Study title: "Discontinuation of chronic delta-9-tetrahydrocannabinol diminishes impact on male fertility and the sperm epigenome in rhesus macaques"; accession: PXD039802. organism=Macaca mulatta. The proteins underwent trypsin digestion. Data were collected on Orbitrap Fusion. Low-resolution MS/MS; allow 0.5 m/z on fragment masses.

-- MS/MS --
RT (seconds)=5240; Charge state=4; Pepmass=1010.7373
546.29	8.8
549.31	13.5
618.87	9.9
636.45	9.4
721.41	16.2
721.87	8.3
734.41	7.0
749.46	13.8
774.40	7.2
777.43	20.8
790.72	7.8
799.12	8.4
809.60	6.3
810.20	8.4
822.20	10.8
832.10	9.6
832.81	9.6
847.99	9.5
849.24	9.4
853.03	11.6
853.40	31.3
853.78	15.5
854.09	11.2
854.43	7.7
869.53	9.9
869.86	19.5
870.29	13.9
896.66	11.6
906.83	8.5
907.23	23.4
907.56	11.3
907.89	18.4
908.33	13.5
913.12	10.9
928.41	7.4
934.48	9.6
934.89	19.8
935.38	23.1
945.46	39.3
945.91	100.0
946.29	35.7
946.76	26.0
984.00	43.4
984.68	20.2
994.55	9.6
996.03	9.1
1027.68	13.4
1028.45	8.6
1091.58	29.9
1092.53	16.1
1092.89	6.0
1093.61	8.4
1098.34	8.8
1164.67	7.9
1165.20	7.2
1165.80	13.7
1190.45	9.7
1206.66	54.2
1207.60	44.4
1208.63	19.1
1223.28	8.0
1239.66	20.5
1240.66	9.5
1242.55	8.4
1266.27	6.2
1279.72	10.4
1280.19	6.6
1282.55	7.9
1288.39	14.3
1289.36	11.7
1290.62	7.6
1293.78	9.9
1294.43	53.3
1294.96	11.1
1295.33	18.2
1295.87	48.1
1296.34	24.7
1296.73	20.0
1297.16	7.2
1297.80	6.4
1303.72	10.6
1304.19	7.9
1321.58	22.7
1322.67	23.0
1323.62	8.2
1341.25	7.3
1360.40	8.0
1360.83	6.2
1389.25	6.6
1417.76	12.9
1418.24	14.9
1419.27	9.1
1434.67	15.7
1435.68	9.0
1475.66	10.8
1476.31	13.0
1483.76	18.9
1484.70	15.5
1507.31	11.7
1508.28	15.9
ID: (tmtpro)-EDTVFMPDEDERK(tmtpro)EYILN(deam)DTGC(cam)HYVGAAR (confidence 90%)
Mods: a TMTpro tag on the N-terminus, a TMTpro tag on K13, deamidation on N18 and carbamidomethylation on C22; Monoisotopic mass: 4038.9225 Da; Precursor error: -0.6 ppm; Explained intensity: 36%; Bonds covered: 12 of 28; From protein: Protein-glutamine gamma-glutamyltransferase 4 (TGM4, A0A5F8AHV0); Location: 144-172; Protein's organism: Macaca mulatta; Precursor neutral mass: 4038.920 Da
Interpreted peaks:
b18 3+: 945.91
y11: 1206.66
y11 isotope: 1207.60
b19 3+: 984.00
y19 3+: 853.40
y10: 1091.58
y12 isotope: 1322.67
y12: 1321.58
b8: 1239.66
b10: 1483.76
y10 isotope: 1092.53
y13: 1434.67
b10 isotope: 1484.70
b4: 749.46
b14 2+: 1165.80
b2: 549.31
b18 2+ or y13-NH3: 1417.76
y23 2+: 1507.31
b16 2+: 1303.72
b8 isotope: 1240.66
y6: 636.45
y13 isotope: 1435.68
b17 2+: 1360.40
y27 3+: 1164.67
y14 2+: 774.40